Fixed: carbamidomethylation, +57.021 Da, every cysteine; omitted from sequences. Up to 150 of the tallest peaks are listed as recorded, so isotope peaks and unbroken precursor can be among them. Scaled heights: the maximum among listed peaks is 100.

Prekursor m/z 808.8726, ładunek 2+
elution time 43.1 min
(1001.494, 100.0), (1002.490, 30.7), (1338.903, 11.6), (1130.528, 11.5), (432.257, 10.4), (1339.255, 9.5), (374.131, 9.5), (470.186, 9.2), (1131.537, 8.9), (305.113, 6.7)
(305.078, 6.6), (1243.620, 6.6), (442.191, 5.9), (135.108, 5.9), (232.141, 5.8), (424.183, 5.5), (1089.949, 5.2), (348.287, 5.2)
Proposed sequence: DSGNLEPDEIDSIGR
ID confidence: 90%
Competing matches: n/a
Modified residues: none
Molecular formula: C65H105N19O29
Intensity explained: 76%
Bonds covered: 5 of 14
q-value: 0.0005
Source protein: SCD domain-containing protein (SMACR_03947, A0A8S8ZYE5)
Protein positions: 485-499
Order not shown by the fragments: D1-N4, P7-D11, S12-I13, G14-R15
Explained peaks: 232.141 y2 | 432.257 y4 | 1001.494 y9 | 1130.528 y10 | 1243.620 y11 | 374.131 b4 | 470.186 b5-NH3 | 1002.490 y9 iso1 | 1131.537 y10 iso1

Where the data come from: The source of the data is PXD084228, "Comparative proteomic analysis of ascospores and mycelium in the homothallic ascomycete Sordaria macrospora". The sample comes from Sordaria macrospora. Enzyme: trypsin. The instrument in this experiment was Q Exactive HF; ions were fragmented by HCD.